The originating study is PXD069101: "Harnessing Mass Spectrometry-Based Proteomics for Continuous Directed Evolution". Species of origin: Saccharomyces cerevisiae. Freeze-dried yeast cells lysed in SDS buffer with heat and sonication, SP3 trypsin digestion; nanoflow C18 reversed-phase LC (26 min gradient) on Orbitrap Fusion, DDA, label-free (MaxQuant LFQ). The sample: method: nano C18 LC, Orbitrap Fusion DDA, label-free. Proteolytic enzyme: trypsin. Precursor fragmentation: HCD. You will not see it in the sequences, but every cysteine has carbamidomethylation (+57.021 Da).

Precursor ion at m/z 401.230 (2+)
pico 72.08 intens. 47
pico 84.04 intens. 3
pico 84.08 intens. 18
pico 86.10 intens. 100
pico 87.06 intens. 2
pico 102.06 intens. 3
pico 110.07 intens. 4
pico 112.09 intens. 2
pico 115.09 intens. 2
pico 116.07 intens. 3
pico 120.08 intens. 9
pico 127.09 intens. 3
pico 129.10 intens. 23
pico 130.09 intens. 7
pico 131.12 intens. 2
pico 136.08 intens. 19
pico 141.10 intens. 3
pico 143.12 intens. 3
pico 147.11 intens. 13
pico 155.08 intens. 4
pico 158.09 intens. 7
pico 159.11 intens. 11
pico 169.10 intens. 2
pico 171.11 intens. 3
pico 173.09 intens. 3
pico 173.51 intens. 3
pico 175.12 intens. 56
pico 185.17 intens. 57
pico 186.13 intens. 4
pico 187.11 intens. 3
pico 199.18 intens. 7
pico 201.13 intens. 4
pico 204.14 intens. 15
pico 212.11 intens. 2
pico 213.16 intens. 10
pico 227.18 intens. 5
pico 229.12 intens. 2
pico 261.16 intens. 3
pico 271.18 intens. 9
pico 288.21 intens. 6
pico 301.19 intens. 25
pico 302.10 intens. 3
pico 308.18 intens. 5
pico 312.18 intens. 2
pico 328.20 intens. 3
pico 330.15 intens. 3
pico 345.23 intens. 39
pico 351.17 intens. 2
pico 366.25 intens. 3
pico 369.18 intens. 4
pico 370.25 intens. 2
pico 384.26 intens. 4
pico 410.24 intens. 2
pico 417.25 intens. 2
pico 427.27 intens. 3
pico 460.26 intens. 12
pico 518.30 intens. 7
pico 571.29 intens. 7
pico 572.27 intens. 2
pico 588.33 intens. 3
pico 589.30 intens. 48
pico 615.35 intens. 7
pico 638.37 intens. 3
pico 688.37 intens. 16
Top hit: LVEDGIR
Match probability: 99%
Chemical formula: C34H60N10O12
Monoisotopic mass: 800.4392 Da
Backbone bonds with an ion: 6 of 6
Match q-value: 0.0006
Protein match: Citrate/oxoglutarate carrier protein (YHM2, Q04013)
Location: 195-201
Measured neutral mass: 800.445 Da
Order not shown by the fragments: none
Peak assignments:
pico 72.08 intens. 47 V immonium
pico 84.04 intens. 3 E-H2O immonium
pico 84.08 intens. 18 none
pico 86.10 intens. 100 L/I immonium
pico 87.06 intens. 2 none
pico 102.06 intens. 3 E immonium
pico 110.07 intens. 4 none
pico 112.09 intens. 2 R-NH3 immonium
pico 115.09 intens. 2 none
pico 116.07 intens. 3 none
pico 120.08 intens. 9 none
pico 127.09 intens. 3 none
pico 129.10 intens. 23 none
pico 130.09 intens. 7 none
pico 131.12 intens. 2 none
pico 136.08 intens. 19 none
pico 141.10 intens. 3 none
pico 143.12 intens. 3 int GI-CO
pico 147.11 intens. 13 none
pico 155.08 intens. 4 none
pico 158.09 intens. 7 y1-NH3
pico 159.11 intens. 11 none
pico 169.10 intens. 2 none
pico 171.11 intens. 3 int GI
pico 173.09 intens. 3 none
pico 173.51 intens. 3 none
pico 175.12 intens. 56 y1
pico 185.17 intens. 57 a2
pico 186.13 intens. 4 none
pico 187.11 intens. 3 none
pico 199.18 intens. 7 none
pico 201.13 intens. 4 int VE-CO
pico 204.14 intens. 15 none
pico 212.11 intens. 2 none
pico 213.16 intens. 10 b2
pico 227.18 intens. 5 none
pico 229.12 intens. 2 int VE
pico 261.16 intens. 3 none
pico 271.18 intens. 9 y2-NH3
pico 288.21 intens. 6 y2
pico 301.19 intens. 25 none
pico 302.10 intens. 3 int EDG
pico 308.18 intens. 5 none
pico 312.18 intens. 2 none
pico 328.20 intens. 3 y3-NH3
pico 330.15 intens. 3 none
pico 345.23 intens. 39 y3
pico 351.17 intens. 2 none
pico 366.25 intens. 3 none
pico 369.18 intens. 4 none
pico 370.25 intens. 2 none
pico 384.26 intens. 4 none
pico 410.24 intens. 2 none
pico 417.25 intens. 2 none
pico 427.27 intens. 3 none
pico 460.26 intens. 12 y4
pico 518.30 intens. 7 none
pico 571.29 intens. 7 y5-H2O
pico 572.27 intens. 2 y5-NH3
pico 588.33 intens. 3 none
pico 589.30 intens. 48 y5
pico 615.35 intens. 7 none
pico 638.37 intens. 3 none
pico 688.37 intens. 16 y6